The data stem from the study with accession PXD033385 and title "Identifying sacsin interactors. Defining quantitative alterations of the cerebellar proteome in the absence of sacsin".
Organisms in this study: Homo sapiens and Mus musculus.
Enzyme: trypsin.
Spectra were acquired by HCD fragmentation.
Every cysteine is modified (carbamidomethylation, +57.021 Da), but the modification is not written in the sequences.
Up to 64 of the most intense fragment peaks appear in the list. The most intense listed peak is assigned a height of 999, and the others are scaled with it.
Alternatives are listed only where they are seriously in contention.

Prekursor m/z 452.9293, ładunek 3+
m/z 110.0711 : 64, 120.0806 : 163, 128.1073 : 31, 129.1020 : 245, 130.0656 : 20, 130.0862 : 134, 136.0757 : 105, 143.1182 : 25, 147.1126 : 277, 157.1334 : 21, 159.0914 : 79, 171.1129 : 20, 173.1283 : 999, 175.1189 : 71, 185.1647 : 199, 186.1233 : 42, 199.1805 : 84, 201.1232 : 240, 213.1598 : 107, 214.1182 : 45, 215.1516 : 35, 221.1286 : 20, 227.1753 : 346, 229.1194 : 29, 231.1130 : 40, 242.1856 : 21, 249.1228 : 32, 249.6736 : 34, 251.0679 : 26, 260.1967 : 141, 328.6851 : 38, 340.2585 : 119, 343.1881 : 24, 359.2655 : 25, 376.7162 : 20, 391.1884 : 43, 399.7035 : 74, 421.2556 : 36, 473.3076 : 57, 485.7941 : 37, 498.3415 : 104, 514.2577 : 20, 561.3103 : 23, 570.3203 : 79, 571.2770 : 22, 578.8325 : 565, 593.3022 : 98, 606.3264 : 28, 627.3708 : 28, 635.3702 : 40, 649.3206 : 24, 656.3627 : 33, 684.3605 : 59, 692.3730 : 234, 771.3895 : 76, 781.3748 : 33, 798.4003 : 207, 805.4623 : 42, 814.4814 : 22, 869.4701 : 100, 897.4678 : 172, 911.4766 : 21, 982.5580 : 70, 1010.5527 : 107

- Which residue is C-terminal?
  That is lysine (K).

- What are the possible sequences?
  SLWRGNGINVLK - 0.99

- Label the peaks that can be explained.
  173.13 -> a2 | 578.83 -> y10²⁺ | 147.11 -> y1 | 129.10 -> y1-H2O | 201.12 -> b2 | 185.16 -> int VL-CO | 260.20 -> y2 | 130.09 -> y1-NH3 | 213.16 -> int VL | 159.09 -> Imm-W | 570.32 -> y10-NH3²⁺ | 771.39 -> b7 | 473.31 -> y4 | 214.12 -> int NV | 186.12 -> int NV-CO | 635.37 -> y11²⁺ | 485.79 -> y9²⁺ | 359.27 -> y3 | 143.12 -> int GI-CO | 343.19 -> int WR | 814.48 -> y8 | 242.19 -> y2-H2O | 171.11 -> int GI

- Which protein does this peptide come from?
  Mitochondrial adenyl nucleotide antiporter SLC25A25 (SLC25A25, Q6KCM7, Homo sapiens), residues 241 to 252; it is shared, with other genes numbering 5.

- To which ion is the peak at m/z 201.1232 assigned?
  The ion b2 gives the peak at m/z 201.1232; it corresponds to the first 2 residues (SL), charge 1+.

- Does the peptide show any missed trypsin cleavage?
  After R4; 1 in total.

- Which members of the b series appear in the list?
  b2 and b7.